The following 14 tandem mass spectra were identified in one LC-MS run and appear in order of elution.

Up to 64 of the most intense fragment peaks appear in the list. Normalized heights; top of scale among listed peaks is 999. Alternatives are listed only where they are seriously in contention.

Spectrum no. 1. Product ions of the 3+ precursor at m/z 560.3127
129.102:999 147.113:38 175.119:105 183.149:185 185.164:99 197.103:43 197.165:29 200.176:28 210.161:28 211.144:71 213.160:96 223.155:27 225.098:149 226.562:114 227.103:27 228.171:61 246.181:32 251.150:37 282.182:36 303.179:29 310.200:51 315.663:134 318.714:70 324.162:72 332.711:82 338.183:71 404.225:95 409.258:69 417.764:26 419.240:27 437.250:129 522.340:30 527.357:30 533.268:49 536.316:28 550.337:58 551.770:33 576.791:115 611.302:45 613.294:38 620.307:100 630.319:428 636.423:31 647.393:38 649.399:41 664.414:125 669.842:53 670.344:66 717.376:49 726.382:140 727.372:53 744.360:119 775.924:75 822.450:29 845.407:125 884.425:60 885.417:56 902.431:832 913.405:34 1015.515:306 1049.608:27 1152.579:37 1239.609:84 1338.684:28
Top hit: KVIVSHIGTNPETQR
Confidence: very strong
PTMs: none | Calculated monoisotopic mass: 1677.9162 Da | Mass error: +0.0 ppm | Matched intensity: 68% | Protein match: 3-oxoacid CoA-transferase, A subunit (Ferpe_0536, H9UAY1) | Measured neutral mass: 1677.916 Da
Assignments: y(8) = 902.431 | y(5) = 630.319 | y(9) = 1015.515 | internal SH = 225.098 | y(13)++ = 726.382 | y(5)++ = 315.663 | internal IVSH = 437.250 | y(7) = 845.407 | b(6) = 664.414 | y(6) = 744.360 | y(10)++ = 576.791 | y(1) = 175.119 | y(11)++ = 620.307 | internal VI-CO = 185.164 | internal VI = 213.160 | y(3) = 404.225 | y(11) = 1239.609 | b(6)++ = 332.711 | y(14)++ = 775.924 | internal SHI = 338.183 | b(2)-NH3 = 211.144 | y(12)++ M+1 = 670.344 | b(2) = 228.171 | y(8)-H2O = 884.425 | y(12)++ = 669.842 | y(4) = 533.268 | y(13)-H2O++ = 717.376 | y(11)-H2O++ = 611.302 | internal SH-CO = 197.103 | y(5)-NH3 = 613.294 | b(6)-NH3 = 647.393 | y(10) = 1152.579 | internal HI = 251.150 | a(6) = 636.423 | b(5) = 527.357 | y(2) = 303.179 | b(2)-H2O = 210.161 | y(12) = 1338.684 | a(2) = 200.176 | internal PE = 227.103 | internal HI-CO = 223.155 | b(10) = 1049.608 | b(8)++ = 417.764

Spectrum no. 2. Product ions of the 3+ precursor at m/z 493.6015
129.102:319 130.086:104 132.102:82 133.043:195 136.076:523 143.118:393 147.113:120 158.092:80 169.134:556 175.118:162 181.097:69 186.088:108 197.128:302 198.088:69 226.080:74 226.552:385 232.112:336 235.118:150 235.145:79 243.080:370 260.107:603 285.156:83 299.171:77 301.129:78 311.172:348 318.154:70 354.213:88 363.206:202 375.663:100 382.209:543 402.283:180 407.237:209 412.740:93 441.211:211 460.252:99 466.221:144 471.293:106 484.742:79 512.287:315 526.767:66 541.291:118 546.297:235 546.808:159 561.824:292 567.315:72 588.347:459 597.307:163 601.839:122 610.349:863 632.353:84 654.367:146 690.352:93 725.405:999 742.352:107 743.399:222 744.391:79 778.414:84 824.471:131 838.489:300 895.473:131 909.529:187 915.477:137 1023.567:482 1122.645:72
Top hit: VC[+57.0215]PVNAIHGEVRK
Confidence: very strong
PTMs: carbamidomethylation on C2 | Calculated monoisotopic mass: 1477.7824 Da | Mass error: +0.2 ppm | Matched intensity: 62% | Protein match: NADH:ubiquinone oxidoreductase, NADH-binding (51 kD) subunit (Ferpe_1118, H9UCH6) | Measured neutral mass: 1477.783 Da
Assignments: y(6) = 725.405 | y(11)++ = 610.349 | b(2) = 260.107 | internal PV-CO = 169.134 | internal PVNA = 382.209 | y(9) = 1023.567 | y(5) = 588.347 | internal PVN = 311.172 | a(2) = 232.112 | y(1)-H2O = 129.102 | y(9)++ = 512.287 | internal PV = 197.128 | y(7) = 838.489 | y(10)++ = 561.824 | y(11)+++ = 407.237 | y(6)++ = 363.206 | immonium C(cam) = 133.043 | y(8) = 909.529 | y(3) = 402.283 | b(9)-NH3++ = 466.221 | y(11)-NH3++ = 601.839 | y(1) = 147.113 | internal NA = 186.088 | y(1)-NH3 = 130.086 | internal PVNAIH = 632.353 | internal VNA = 285.156 | internal NA-CO = 158.092 | internal NAI = 299.171 | y(10) = 1122.645

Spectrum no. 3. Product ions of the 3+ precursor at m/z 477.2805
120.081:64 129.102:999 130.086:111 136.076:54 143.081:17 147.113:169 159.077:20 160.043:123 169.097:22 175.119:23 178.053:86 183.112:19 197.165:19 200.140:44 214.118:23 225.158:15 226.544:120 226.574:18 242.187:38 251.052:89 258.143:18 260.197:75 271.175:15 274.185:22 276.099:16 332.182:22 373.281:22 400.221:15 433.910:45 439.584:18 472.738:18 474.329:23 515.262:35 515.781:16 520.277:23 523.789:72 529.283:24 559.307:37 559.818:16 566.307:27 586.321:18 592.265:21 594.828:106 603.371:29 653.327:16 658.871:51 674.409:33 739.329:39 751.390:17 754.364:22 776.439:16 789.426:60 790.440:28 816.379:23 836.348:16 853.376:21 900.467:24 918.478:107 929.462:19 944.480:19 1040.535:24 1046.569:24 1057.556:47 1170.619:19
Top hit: LKAAKEDAETIIK
Confidence: very strong
PTMs: none | Calculated monoisotopic mass: 1428.8188 Da | Mass error: +0.6 ppm | Matched intensity: 61% | Protein match: Ribonuclease Y (rny, H9UDW2) | Measured neutral mass: 1428.820 Da
Assignments: y(1)-H2O = 129.102 | y(1) = 147.113 | y(1)-NH3 = 130.086 | y(8) = 918.478 | y(11)++ = 594.828 | y(2) = 260.197 | y(9)++ = 523.789 | y(12)++ = 658.871 | b(10) = 1057.556 | b(2) = 242.187 | y(10)++ = 559.307 | y(6) = 674.409 | y(5) = 603.371 | y(9) = 1046.569 | b(10)-NH3 = 1040.535 | y(8)-H2O = 900.467 | b(10)++ = 529.283 | b(10)-H2O++ = 520.277 | y(4) = 474.329 | y(3) = 373.281 | y(12)+++ = 439.584 | internal AAKE = 400.221 | b(2)-NH3 = 225.158 | internal KAA = 271.175

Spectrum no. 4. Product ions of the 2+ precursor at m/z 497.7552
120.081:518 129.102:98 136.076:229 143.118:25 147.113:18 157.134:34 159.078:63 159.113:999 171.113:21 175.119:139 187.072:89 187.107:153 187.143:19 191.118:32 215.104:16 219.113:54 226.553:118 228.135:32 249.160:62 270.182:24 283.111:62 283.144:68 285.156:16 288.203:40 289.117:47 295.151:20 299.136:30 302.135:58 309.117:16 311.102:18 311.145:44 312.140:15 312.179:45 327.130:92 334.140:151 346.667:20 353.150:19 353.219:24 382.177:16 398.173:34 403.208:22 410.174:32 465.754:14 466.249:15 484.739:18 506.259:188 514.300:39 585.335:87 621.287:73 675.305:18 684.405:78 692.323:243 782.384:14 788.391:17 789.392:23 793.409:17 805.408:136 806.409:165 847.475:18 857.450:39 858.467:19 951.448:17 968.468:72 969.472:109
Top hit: M[+15.9949]YVAPELR
Confidence: very strong
PTMs: oxidation on M1 | Calculated monoisotopic mass: 993.4954 Da | Mass error: +0.5 ppm | Matched intensity: 15% | Protein match: Ribosome-binding factor A (rbfA, H9UA09) | Measured neutral mass: 993.496 Da
Assignments: immonium Y = 136.076 | y(1) = 175.119 | y(5) = 585.335 | y(6) = 684.405 | a(2) = 283.111 | y(2) = 288.203 | y(4) = 514.300 | b(3) = 410.174 | b(2) = 311.102 | y(7) = 847.475 | a(3) = 382.177 | precursor-CH4SO++ = 465.754
Apparently also in the isolation window: SVDAFYIADGHHR (3+, m/z 496.57): b(2) = 187.107 | b(3) = 302.135 | y(2) = 312.179 | y(4) = 506.259 | y(5) = 621.287 | y(6) = 692.323 | y(7) = 805.408 | y(8) = 968.468

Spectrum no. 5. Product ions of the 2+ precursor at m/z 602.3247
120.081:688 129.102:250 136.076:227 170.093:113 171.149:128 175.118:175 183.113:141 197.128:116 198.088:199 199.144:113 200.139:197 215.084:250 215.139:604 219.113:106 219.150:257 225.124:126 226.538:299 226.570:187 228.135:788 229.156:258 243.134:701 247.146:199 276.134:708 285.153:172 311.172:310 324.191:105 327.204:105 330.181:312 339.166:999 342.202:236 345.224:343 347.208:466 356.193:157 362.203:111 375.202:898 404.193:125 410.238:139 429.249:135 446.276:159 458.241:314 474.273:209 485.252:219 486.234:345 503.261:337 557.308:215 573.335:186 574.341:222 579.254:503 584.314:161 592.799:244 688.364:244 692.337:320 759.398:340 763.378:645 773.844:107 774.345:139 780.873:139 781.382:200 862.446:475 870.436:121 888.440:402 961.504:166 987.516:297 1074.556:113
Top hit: ELVVAIGC[+57.0215]TGGK
Confidence: very strong
PTMs: carbamidomethylation on C8 | Calculated monoisotopic mass: 1202.6329 Da | Mass error: +1.6 ppm | Matched intensity: 23% | Protein match: P-loop-containing kinase (Ferpe_1470, H9UDE6) | Measured neutral mass: 1202.635 Da
Assignments: b(2) = 243.134 | y(8) = 763.378 | a(2) = 215.139 | y(6) = 579.254 | y(9) = 862.446 | y(7) = 692.337 | y(1)-H2O = 129.102 | b(3) = 342.202 | y(10) = 961.504 | b(2)-H2O = 225.124 | y(4) = 362.203 | b(3)-H2O = 324.191

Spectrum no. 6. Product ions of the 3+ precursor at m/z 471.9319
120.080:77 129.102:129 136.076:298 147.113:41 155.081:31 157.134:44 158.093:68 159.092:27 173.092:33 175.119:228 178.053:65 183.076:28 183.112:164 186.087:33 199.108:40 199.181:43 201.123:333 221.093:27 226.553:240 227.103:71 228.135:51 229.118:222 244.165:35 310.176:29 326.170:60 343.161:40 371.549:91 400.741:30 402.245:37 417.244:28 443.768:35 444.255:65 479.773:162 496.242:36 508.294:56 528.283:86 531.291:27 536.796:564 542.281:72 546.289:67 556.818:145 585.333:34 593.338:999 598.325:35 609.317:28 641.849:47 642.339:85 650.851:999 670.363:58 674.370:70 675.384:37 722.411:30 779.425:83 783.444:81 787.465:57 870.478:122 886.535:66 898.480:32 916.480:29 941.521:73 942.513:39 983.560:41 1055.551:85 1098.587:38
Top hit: LDINASIRENLR
Confidence: very strong
PTMs: none | Calculated monoisotopic mass: 1412.7736 Da | Mass error: +0.2 ppm | Matched intensity: 63% | Protein match: Fructose-1,6-bisphosphatase (Ferpe_1596, H9UDR2) | Measured neutral mass: 1412.774 Da
Assignments: y(10)++ = 593.338 | y(11)++ = 650.851 | y(9)++ = 536.796 | a(2) = 201.123 | y(1) = 175.119 | b(2) = 229.118 | y(8)++ = 479.773 | y(7)-NH3 = 870.478 | y(9)-NH3++ = 528.283 | y(11)-NH3++ = 642.339 | y(9)-NH3 = 1055.551 | y(6)-NH3 = 783.444 | y(8)-NH3 = 941.521 | y(1)-NH3 = 158.093 | y(7)++ = 444.255 | y(5)-NH3 = 670.363 | internal IN = 228.135 | y(11)-H2O++ = 641.849 | internal DIN = 343.161 | y(3) = 402.245 | internal NA = 186.087 | y(6)++ = 400.741 | y(4) = 531.291
Apparently also in the isolation window: EATPEVIKELER (3+, m/z 471.92): y(3) = 417.244 | y(4) = 546.289 | y(6) = 787.465 | y(7) = 886.535

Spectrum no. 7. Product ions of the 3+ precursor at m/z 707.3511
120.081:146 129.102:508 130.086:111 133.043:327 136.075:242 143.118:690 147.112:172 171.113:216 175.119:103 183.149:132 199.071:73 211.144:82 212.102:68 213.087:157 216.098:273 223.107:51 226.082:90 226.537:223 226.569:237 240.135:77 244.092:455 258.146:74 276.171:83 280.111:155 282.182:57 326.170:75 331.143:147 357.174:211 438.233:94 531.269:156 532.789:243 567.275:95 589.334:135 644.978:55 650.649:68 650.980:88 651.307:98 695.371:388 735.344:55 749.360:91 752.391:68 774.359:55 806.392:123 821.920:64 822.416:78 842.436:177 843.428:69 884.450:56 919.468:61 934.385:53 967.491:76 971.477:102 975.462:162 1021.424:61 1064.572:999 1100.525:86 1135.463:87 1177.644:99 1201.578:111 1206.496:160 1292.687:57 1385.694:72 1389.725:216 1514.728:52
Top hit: AVC[+57.0215]FKEALTEEFKEYQK
Confidence: very strong
PTMs: carbamidomethylation on C3 | Calculated monoisotopic mass: 2119.0296 Da | Mass error: +0.9 ppm | Matched intensity: 46% | Protein match: Serine hydroxymethyltransferase (glyA, H9UAC1) | Measured neutral mass: 2119.031 Da
Assignments: a(2) = 143.118 | y(1)-H2O = 129.102 | y(5) = 695.371 | immonium C(cam) = 133.043 | immonium Y = 136.075 | b(2) = 171.113 | y(6) = 842.436 | y(1) = 147.112 | y(15)++ = 975.462 | b(3) = 331.143 | immonium F = 120.081 | b(7) = 806.392 | y(1)-NH3 = 130.086 | y(9) = 1201.578 | y(7) = 971.477 | y(4) = 567.275 | y(3) = 438.233 | y(12)-NH3++ = 749.360 | y(15)+++ M+1 = 650.980 | y(8) = 1100.525 | y(13)++ M+1 = 822.416 | y(2)-NH3 = 258.146 | y(11) = 1385.694 | y(15)+++ = 650.649 | y(13)++ = 821.920 | b(8) = 919.468 | b(6) = 735.344 | y(12) = 1514.728

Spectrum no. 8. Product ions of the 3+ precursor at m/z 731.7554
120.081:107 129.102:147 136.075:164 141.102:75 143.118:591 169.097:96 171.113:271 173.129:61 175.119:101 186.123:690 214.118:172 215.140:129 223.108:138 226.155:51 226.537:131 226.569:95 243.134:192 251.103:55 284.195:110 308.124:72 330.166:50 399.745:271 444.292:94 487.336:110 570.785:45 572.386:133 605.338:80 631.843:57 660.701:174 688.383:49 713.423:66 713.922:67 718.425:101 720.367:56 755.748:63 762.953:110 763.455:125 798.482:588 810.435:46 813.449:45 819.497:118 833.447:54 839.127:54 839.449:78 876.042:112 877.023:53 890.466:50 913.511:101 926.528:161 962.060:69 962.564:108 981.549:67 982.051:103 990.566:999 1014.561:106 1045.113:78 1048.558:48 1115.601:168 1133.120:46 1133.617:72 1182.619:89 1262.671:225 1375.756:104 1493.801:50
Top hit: NVGGDLLVFVNRPIPDALRK
Confidence: strong
PTMs: none | Calculated monoisotopic mass: 2192.2430 Da | Mass error: +0.6 ppm | Matched intensity: 36% | Protein match: DUF3352 domain-containing protein (Ferpe_0978, H9UC45) | Measured neutral mass: 2192.244 Da
Assignments: y(18)++ = 990.566 | a(2) = 186.123 | b(2) = 214.118 | y(1)-H2O = 129.102 | y(13)++ M+1 = 763.455 | y(14)++ = 819.497 | y(15)++ = 876.042 | y(4) = 487.336 | y(13)++ = 762.953 | y(17)++ M+1 = 962.564 | immonium F = 120.081 | b(10) = 1014.561 | y(18)-NH3++ = 982.051 | y(17)++ = 962.060 | y(12)++ M+1 = 713.922 | y(12)++ = 713.423

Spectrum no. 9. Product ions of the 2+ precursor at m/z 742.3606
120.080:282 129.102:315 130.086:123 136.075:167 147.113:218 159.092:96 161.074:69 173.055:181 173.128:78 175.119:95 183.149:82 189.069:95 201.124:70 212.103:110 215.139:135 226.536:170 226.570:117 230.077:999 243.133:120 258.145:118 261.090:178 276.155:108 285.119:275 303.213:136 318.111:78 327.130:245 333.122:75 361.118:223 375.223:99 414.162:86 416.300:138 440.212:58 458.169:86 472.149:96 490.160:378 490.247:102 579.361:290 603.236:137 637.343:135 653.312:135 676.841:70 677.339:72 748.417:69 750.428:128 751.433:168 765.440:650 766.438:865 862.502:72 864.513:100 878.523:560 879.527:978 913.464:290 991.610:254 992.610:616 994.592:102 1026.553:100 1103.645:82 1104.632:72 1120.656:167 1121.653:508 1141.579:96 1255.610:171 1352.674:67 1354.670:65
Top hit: MPNDLFLYDVEK
Confidence: very strong
PTMs: none | Calculated monoisotopic mass: 1482.7065 Da | Mass error: +0.1 ppm | Matched intensity: 20% | Protein match: Dipeptidyl aminopeptidase/acylaminoacyl peptidase (Ferpe_1527, H9UDK2) | Measured neutral mass: 1482.707 Da
Assignments: y(1)-H2O = 129.102 | y(7) = 913.464 | immonium F = 120.080 | y(1) = 147.113 | y(10) = 1255.610 | immonium Y = 136.075 | y(5) = 653.312 | y(1)-NH3 = 130.086 | y(2)-H2O = 258.145 | y(2) = 276.155 | y(4) = 490.247 | y(8) = 1026.553 | y(3) = 375.223 | y(9) = 1141.579 | b(4) = 458.169 | y(11)++ M+1 = 677.339 | y(11)++ = 676.841 | y(11) = 1352.674

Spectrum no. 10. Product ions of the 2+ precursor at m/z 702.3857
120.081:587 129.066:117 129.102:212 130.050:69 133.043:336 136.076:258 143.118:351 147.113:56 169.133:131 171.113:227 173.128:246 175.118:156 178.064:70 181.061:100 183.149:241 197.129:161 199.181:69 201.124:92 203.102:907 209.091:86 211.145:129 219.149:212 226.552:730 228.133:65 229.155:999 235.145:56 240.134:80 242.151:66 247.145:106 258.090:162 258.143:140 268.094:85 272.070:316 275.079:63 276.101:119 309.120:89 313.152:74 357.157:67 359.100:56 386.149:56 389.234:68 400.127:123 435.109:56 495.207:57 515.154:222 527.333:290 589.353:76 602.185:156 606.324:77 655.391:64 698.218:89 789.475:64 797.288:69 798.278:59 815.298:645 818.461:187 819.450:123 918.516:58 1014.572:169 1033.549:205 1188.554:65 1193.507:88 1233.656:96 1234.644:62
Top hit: GISIDESISILEK
Confidence: strong
PTMs: none | Calculated monoisotopic mass: 1402.7555 Da | Mass error: +0.9 ppm | Matched intensity: 14% | Protein match: Transcription termination/antitermination protein NusA (nusA, H9UC04) | Measured neutral mass: 1402.757 Da
Assignments: a(2) = 143.118 | b(2) = 171.113 | y(1)-H2O = 129.102 | y(9) = 1033.549 | b(3) = 258.143 | y(11) = 1233.656 | b(3)-H2O = 240.134 | y(5) = 589.353 | y(3) = 389.234 | y(7) = 789.475 | y(8) = 918.516 | y(1) = 147.113

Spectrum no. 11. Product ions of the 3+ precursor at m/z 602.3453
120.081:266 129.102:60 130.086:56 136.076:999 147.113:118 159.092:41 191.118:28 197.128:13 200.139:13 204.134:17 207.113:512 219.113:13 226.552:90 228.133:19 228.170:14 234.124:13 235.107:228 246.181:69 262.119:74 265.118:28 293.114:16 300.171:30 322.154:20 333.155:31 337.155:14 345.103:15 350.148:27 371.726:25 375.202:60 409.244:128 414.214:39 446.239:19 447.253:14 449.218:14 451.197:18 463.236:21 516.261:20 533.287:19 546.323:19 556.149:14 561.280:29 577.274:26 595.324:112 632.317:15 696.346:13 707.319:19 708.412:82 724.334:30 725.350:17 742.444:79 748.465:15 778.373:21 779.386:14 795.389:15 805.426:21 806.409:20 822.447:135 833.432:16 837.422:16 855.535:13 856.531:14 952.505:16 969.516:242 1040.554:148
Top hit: YEQGFVLLLPVVKDGK
Confidence: very strong
PTMs: none | Calculated monoisotopic mass: 1804.0135 Da | Mass error: +0.3 ppm | Matched intensity: 41% | Protein match: Uridine kinase (Ferpe_0373, H9UAH0) | Measured neutral mass: 1804.014 Da
Assignments: immonium Y = 136.076 | immonium F = 120.081 | y(1) = 147.113 | y(7) = 742.444 | y(1)-H2O = 129.102 | y(1)-NH3 = 130.086 | internal QGF = 333.155 | b(6) = 724.334 | a(2) = 265.118 | y(7)++ = 371.726 | y(5) = 546.323 | y(2) = 204.134 | b(7) = 837.422 | b(2) = 293.114 | y(4) = 447.253 | y(8) M+1 = 856.531 | y(8) = 855.535

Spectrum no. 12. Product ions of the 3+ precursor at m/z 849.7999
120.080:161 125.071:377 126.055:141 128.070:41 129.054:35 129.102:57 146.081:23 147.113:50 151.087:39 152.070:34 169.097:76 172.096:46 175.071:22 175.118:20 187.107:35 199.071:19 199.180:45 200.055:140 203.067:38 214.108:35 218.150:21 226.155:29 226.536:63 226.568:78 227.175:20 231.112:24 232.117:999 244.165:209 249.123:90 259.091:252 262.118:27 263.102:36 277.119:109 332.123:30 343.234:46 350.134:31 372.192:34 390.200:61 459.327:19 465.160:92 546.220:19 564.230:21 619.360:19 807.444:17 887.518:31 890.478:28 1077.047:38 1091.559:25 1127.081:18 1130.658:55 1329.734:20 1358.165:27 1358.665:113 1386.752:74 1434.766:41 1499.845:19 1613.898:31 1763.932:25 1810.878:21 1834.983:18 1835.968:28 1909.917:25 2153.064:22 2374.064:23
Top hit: EFLIAFNVNLGTNNIEIADKIAK
Confidence: strong
PTMs: none | Calculated monoisotopic mass: 2546.3744 Da | Mass error: +1.3 ppm | Matched intensity: 17% | Protein match: glutamate formimidoyltransferase (Ferpe_1011, H9UC77) | Measured neutral mass: 2546.378 Da
Assignments: immonium F = 120.080 | b(2) = 277.119 | a(2) = 249.123 | y(13) = 1386.752 | b(3) = 390.200 | y(1)-H2O = 129.102 | y(1) = 147.113 | b(3)-H2O = 372.192 | y(8) = 887.518 | y(2) = 218.150 | y(12) = 1329.734 | y(14) = 1499.845 | y(4) = 459.327 | y(15)++ = 807.444

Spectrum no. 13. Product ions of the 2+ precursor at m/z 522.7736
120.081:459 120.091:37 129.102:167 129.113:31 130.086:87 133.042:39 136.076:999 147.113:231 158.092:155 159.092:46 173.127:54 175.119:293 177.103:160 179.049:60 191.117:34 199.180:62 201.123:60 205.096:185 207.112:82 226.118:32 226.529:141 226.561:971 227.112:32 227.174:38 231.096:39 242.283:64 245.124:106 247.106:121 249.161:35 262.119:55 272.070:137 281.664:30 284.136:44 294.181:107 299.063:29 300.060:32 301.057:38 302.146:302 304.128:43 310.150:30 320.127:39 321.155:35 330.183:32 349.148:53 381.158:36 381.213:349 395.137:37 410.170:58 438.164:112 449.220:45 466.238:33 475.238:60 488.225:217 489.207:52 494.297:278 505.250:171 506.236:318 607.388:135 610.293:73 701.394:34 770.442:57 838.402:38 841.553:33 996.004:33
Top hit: [-17.0265]-QYYLISFK
Confidence: very strong
PTMs: cyclisation to pyroglutamate on the N-terminus | Calculated monoisotopic mass: 1043.5328 Da | Mass error: -0.1 ppm | Matched intensity: 40% | Protein match: Beta-glucanase/beta-glucan synthetase (Ferpe_0450, H9UAP7) | Measured neutral mass: 1043.533 Da
Assignments: immonium Y = 136.076 | immonium F = 120.081 | y(3) = 381.213 | y(4) = 494.297 | y(1) = 147.113 | y(1)-H2O = 129.102 | y(5) = 607.388 | a(2) = 247.106 | b(3) = 438.164 | y(2) = 294.181 | y(1)-NH3 = 130.086 | a(3) = 410.170 | y(6) = 770.442

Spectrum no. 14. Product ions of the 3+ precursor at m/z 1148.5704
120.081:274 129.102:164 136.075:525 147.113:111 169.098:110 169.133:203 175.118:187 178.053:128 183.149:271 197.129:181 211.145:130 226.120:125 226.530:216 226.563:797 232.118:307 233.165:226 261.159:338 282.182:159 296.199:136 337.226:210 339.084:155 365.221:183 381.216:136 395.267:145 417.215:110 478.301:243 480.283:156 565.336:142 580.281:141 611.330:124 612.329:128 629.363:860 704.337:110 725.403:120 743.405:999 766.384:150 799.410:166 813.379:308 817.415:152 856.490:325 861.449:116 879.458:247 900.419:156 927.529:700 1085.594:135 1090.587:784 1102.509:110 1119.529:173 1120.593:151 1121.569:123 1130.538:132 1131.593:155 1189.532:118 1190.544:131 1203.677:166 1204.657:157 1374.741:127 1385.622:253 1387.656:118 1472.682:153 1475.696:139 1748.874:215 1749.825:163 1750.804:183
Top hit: IFYSSPAIGPDGTIYIGSDDGNLYAINPNGTLK
Confidence: strong
PTMs: none | Calculated monoisotopic mass: 3442.6933 Da | Mass error: -1.1 ppm | Matched intensity: 47% | Protein match: WD40-like repeat protein (Ferpe_0712, H9UBE2) | Measured neutral mass: 3442.689 Da
Assignments: y(7) = 743.405 | y(6) = 629.363 | y(10) = 1090.587 | y(9) = 927.529 | immonium Y = 136.075 | b(2) = 261.159 | y(8) = 856.490 | immonium F = 120.081 | b(8) = 879.458 | a(2) = 233.165 | y(11) = 1203.677 | y(1)-H2O = 129.102 | internal PAI = 282.182 | b(7) = 766.384 | b(5)-H2O = 580.281 | y(6)-NH3 = 612.329 | y(13) = 1374.741 | y(7)-H2O = 725.403 | b(8)-H2O = 861.449 | y(1) = 147.113 | internal PA = 169.098

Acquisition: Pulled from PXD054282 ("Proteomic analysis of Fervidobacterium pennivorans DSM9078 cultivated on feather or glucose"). Species: Fervidobacterium pennivorans DSM 9078. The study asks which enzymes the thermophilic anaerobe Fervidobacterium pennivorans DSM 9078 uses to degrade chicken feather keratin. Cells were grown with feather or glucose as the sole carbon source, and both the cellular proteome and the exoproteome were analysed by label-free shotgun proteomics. Experimental condition: strain: DSM 9078; genome: CP003260. Digestion of the proteins employed trypsin. Acquisition was done on Orbitrap Exploris 480.